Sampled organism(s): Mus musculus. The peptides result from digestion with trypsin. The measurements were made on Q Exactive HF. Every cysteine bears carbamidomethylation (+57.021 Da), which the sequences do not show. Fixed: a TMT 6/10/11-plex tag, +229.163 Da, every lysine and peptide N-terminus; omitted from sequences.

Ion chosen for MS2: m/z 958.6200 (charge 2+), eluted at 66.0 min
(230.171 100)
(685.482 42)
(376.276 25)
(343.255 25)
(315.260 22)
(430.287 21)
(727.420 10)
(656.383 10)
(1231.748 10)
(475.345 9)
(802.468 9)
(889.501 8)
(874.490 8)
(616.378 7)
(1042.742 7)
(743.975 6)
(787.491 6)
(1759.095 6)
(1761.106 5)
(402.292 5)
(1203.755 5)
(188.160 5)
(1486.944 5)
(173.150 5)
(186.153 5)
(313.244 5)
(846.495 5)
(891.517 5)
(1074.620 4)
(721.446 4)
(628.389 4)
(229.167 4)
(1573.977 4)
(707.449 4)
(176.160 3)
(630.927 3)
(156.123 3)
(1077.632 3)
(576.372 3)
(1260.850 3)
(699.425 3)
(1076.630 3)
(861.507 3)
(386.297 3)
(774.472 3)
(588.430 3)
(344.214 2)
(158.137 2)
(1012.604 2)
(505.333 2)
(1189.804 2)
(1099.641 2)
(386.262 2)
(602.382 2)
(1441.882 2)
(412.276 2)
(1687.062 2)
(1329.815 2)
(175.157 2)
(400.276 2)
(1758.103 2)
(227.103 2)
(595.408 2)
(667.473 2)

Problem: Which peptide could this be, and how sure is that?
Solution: ISPEAFKPLVK, very strong

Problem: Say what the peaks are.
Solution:
227.10 internal-PE
230.17 tag ion
315.26 a1
343.26 b1
376.28 y1
402.29 a2
412.28 b2-H2O
430.29 b2
475.35 y2
505.33 internal-FK
576.37 internal-AFK
588.43 y3
595.41 y6^2
616.38 b7^2
628.39 a4
630.93 y7^2
656.38 b4
667.47 y4-H2O
685.48 y4
699.43 a5
721.45 b9^2
727.42 b5
743.98 y9^2
787.49 y10^2
802.47 internal-PEAFK
846.50 a6
874.49 b6
1042.74 y5
1189.80 y6
1203.76 a7
1231.75 b7
1260.85 y7
1441.88 b9
1486.94 y9
1573.98 y10

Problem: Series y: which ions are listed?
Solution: y1, y2, y3, y4, y5, y6, y7, y9 and y10.

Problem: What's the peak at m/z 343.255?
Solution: m/z 343.255 corresponds to b1, i.e. the first residue (I), charge 1+.

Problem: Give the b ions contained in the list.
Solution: b1, b2, b4, b5, b6, b7 and b9.

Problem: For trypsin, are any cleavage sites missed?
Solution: There are none.